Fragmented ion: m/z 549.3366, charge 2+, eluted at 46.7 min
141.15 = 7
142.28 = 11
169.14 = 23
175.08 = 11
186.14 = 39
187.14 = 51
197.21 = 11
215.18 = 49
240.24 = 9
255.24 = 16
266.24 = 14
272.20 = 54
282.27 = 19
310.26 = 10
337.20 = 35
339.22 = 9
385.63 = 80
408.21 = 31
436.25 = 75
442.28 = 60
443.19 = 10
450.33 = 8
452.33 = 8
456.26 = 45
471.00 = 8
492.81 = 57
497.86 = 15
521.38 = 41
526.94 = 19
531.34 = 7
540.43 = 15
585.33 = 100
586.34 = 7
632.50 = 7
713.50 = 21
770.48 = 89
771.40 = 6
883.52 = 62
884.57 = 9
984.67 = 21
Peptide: unidentified
Neutral mass: 1096.659 Da

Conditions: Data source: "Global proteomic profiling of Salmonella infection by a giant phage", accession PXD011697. The sample: organism: Salmonella enterica serovar Typhimurium; material: cells; medium: M9CA medium with glucose. Peptides were generated by digestion with trypsin. The peptides were measured on Orbitrap Fusion Lumos. The fragment scans are low resolution (about ±0.5 m/z).